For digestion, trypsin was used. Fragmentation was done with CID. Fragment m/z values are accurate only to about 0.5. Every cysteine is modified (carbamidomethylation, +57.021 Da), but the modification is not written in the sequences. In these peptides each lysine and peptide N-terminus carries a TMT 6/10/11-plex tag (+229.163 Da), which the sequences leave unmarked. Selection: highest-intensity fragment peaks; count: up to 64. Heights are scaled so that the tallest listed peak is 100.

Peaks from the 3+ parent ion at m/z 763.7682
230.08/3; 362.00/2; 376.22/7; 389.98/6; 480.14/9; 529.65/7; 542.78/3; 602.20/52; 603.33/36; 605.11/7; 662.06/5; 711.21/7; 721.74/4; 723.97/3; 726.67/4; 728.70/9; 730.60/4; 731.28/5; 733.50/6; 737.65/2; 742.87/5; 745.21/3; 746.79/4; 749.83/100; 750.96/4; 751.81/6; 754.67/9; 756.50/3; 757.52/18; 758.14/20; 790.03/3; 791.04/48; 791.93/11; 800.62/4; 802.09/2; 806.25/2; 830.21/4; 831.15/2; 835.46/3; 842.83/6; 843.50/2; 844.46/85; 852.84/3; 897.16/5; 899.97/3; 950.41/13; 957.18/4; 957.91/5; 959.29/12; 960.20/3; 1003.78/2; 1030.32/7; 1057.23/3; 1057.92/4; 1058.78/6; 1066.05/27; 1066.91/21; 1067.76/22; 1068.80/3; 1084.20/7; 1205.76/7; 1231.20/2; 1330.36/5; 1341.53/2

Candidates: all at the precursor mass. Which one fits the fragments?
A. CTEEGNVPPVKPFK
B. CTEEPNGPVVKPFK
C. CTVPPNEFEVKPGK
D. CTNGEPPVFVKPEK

D - CTNGEPPVFVKPEK.

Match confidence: almost certain, 99%
Assigned peaks: a1 at 362.00 | y1 at 376.22 | b1 at 389.98 | y4 2+ at 480.14 | b8 2+ at 542.78 | y3 at 602.20 | b3 at 605.11 | b4 at 662.06 | y9 2+ at 749.83 | parent-H2O 3+ at 757.52 | b5 at 791.04 | b5 M+1 at 791.93 | y11 2+ at 842.83 | b11 2+ at 844.46 | y12 2+ at 899.97 | y13 2+ at 950.41 | y4 at 959.29 | y4 M+1 at 960.20 | y6 at 1205.76 | b10 at 1330.36